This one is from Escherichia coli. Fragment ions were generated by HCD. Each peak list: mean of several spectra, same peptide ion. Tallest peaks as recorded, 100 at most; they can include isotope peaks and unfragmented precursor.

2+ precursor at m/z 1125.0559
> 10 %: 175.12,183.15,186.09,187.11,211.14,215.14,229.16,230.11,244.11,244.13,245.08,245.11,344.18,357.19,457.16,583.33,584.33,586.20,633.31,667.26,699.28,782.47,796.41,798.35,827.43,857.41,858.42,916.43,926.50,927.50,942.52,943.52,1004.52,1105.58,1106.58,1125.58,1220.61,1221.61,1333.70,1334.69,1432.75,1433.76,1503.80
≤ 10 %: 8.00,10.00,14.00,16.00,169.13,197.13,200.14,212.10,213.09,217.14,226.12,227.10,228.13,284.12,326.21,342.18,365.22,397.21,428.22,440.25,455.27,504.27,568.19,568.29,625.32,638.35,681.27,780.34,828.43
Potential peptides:
#1 GWLMEEAVLDYPLVEELDK (confidence 99%)
Modified residues: none | Calculated monoisotopic mass: 2248.0973 Da | Bond coverage: 10 of 18 | Source protein: tRNA pseudouridine synthase C (truC, P0AA41) | Location: 92-110 | Organism: Escherichia coli
Matched peaks:
1333.70  y11
1334.69  y11 isotope
942.52  y8
1220.61  y10
1105.58  y9
244.11  b2
357.19  b3
1432.75  y12
633.31  y5
1106.58  y9 isotope
1221.61  y10 isotope
1503.80  y13
1433.76  y12 isotope
244.13  y2-H2O
943.52  y8 isotope
916.43  b8
504.27  y4
568.29  PLVEE internal